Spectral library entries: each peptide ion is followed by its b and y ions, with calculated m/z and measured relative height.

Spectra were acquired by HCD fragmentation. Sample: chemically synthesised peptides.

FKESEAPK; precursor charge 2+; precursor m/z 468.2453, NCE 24
(147.113, 150)[y1] (244.166, 210)[y2] (276.171, 290)[b2] (315.203, 70)[y3] (394.711, 300)[y7++]
(405.213, 40)[b3] (531.277, 130)[y5] (621.288, 60)[b5] (660.320, 1000)[y6] (692.325, 70)[b6]

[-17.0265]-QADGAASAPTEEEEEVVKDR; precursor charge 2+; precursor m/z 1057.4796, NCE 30
(175.119, 100)[y1] (183.076, 30)[b2] (290.146, 80)[y2] (298.103, 30)[b3] (355.125, 460)[b4]
(418.241, 150)[y3] (426.162, 1000)[b5] (497.199, 430)[b6] (517.309, 120)[y4] (584.231, 90)[b7]
(616.378, 70)[y5] (631.299, 10)[y10++] (655.268, 20)[b8] (681.823, 20)[y11++] (730.349, 380)[y12++]
(745.420, 60)[y6] (765.868, 110)[y13++] (809.384, 70)[y14++] (844.902, 50)[y15++] (874.463, 60)[y7]
(908.932, 50)[y17++] (1003.505, 80)[y8] (1132.548, 80)[y9] (1261.591, 50)[y10] (1362.638, 40)[y11]
(1459.691, 590)[y12] (1530.728, 90)[y13] (1617.760, 90)[y14] (1688.797, 30)[y15]

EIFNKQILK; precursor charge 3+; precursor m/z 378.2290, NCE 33
(147.113, 1000)[y1] (187.144, 20)[y3++] (260.197, 530)[y2] (315.221, 70)[y5++] (372.242, 250)[y6++]
(373.281, 220)[y3] (445.777, 190)[y7++] (501.340, 220)[y4] (629.434, 250)[y5] (743.477, 160)[y6]
(890.546, 20)[y7]

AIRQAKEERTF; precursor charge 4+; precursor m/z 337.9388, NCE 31
(166.086, 190)[y1] (171.118, 30)[b3++] (185.128, 50)[b2] (235.148, 20)[b4++] (267.134, 70)[y2]
(341.230, 30)[b3] (361.540, 100)[b9+++] (388.876, 510)[y9+++] (395.223, 20)[b10+++] (405.211, 150)[y6++]
(423.235, 200)[y3] (426.570, 690)[y10+++] (469.288, 410)[b4] (504.759, 20)[y8++] (540.325, 40)[b5]
(552.278, 570)[y4] (582.810, 80)[y9++] (681.320, 1000)[y5] (809.415, 80)[y6] (880.452, 20)[y7]

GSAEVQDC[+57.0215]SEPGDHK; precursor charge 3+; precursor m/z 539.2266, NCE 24
(145.061, 260)[b2] (147.113, 20)[y1] (216.098, 70)[b3] (277.140, 150)[y5++] (284.172, 90)[y2]
(345.140, 160)[b4] (385.177, 20)[y7++] (444.209, 80)[b5] (456.220, 20)[y4] (465.193, 70)[y8++]
(522.706, 160)[y9++] (553.273, 500)[y5] (572.267, 20)[b6] (586.735, 460)[y10++] (636.270, 1000)[y11++]
(682.315, 40)[y6] (700.791, 670)[y12++] (736.310, 780)[y13++] (769.348, 70)[y7] (929.378, 40)[y8]
(1044.405, 80)[y9] (1172.464, 20)[y10]

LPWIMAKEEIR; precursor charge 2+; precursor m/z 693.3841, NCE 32
(175.119, 125)[y1] (211.144, 222)[b2] (288.203, 236)[y2] (397.223, 458)[b3] (417.246, 42)[y3]
(438.734, 69)[y7++] (495.276, 69)[y8++] (510.307, 97)[b4] (546.288, 125)[y4] (588.316, 264)[y9++]
(636.842, 1000)[y10++] (641.348, 28)[b5] (674.383, 167)[y5] (712.385, 28)[b6] (745.420, 389)[y6]
(840.480, 28)[b7] (876.461, 903)[y7] (989.545, 667)[y8] (1098.565, 56)[b9] (1175.624, 500)[y9]
(1272.677, 56)[y10]

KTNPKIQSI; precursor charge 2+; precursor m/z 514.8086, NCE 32
(132.102, 302)[y1] (219.134, 714)[y2] (230.150, 191)[b2] (341.716, 32)[b6++] (344.193, 254)[b3]
(347.193, 191)[y3] (405.745, 95)[b7++] (441.246, 238)[b4] (449.261, 238)[b8++] (460.277, 64)[y4]
(569.341, 238)[b5] (588.372, 143)[y5] (682.425, 302)[b6] (685.424, 1000)[y6] (799.467, 429)[y7]
(810.483, 302)[b7] (897.515, 79)[b8] (900.515, 492)[y8]

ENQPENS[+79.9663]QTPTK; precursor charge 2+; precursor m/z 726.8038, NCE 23
(147.113, 30)[y1] (244.093, 50)[b2] (345.213, 340)[y3] (372.151, 280)[b3] (446.261, 80)[y4]
(541.232, 350)[y9++] (574.320, 30)[y5] (598.247, 20)[b5] (605.261, 220)[y10++] (741.318, 80)[y6]
(855.361, 90)[y7] (1081.456, 1000)[y9] (1108.394, 60)[b9]

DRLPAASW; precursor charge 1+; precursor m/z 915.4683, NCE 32
(205.097, 90)[y1] (272.135, 280)[b2] (292.129, 30)[y2] (363.166, 50)[y3] (385.219, 180)[b3]
(531.256, 460)[y5] (553.309, 60)[b5] (624.346, 50)[b6] (644.340, 70)[y6] (711.378, 170)[b7]
(800.441, 1000)[y7]

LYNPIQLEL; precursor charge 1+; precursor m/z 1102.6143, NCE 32
(261.145, 60)[y2] (277.155, 430)[b2] (391.198, 1000)[b3] (488.250, 570)[b4] (502.287, 190)[y4]
(601.334, 240)[b5] (712.424, 610)[y6] (729.393, 380)[b6] (826.467, 70)[y7] (842.477, 180)[b7]
(971.520, 80)[b8]